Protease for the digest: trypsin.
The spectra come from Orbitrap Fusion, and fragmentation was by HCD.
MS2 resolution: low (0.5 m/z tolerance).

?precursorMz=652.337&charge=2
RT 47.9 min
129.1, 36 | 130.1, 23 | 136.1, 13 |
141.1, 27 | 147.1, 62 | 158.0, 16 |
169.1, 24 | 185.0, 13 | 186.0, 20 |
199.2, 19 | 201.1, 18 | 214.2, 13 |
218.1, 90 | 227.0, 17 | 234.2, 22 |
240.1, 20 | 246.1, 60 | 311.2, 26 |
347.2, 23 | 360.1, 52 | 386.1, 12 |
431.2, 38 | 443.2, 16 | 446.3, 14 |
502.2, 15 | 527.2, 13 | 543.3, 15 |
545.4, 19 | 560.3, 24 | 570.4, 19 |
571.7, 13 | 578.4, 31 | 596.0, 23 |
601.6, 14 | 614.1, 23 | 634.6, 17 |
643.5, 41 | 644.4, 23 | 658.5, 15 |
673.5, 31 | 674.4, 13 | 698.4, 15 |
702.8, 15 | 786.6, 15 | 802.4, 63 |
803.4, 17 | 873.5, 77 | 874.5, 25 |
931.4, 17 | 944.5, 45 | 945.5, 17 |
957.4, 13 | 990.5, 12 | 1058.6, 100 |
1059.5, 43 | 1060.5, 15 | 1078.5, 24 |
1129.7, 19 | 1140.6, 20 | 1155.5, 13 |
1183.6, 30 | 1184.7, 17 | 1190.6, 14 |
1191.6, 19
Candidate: C(pam)ANAAELNVLSK (0.90)
Modified residues: propionamide on C1
Formula: C54H94N16O19S
Observed mass: 1302.659 Da
Peak labels:
129.1, 36 y1-H2O | 130.1, 23 none | 136.1, 13 none |
141.1, 27 none | 147.1, 62 y1 or a1 | 158.0, 16 none |
169.1, 24 none | 185.0, 13 none | 186.0, 20 none |
199.2, 19 none | 201.1, 18 none | 214.2, 13 none |
218.1, 90 a2 | 227.0, 17 none | 234.2, 22 y2 |
240.1, 20 none | 246.1, 60 b2 | 311.2, 26 none |
347.2, 23 y3 | 360.1, 52 b3 | 386.1, 12 none |
431.2, 38 b4 | 443.2, 16 none | 446.3, 14 y4 |
502.2, 15 b5 | 527.2, 13 none | 543.3, 15 y5-NH3 |
545.4, 19 none | 560.3, 24 y5 | 570.4, 19 none |
571.7, 13 none | 578.4, 31 none | 596.0, 23 none |
601.6, 14 none | 614.1, 23 none | 634.6, 17 none |
643.5, 41 precursor-H2O++ | 644.4, 23 none | 658.5, 15 none |
673.5, 31 y6 | 674.4, 13 y6 isotope | 698.4, 15 none |
702.8, 15 none | 786.6, 15 none | 802.4, 63 y7 |
803.4, 17 y7 isotope | 873.5, 77 y8 | 874.5, 25 y8 isotope |
931.4, 17 none | 944.5, 45 y9 | 945.5, 17 y9 isotope |
957.4, 13 b9 | 990.5, 12 none | 1058.6, 100 y10 |
1059.5, 43 y10 isotope | 1060.5, 15 none | 1078.5, 24 none |
1129.7, 19 y11 | 1140.6, 20 b11-NH3 | 1155.5, 13 none |
1183.6, 30 none | 1184.7, 17 none | 1190.6, 14 none |
1191.6, 19 none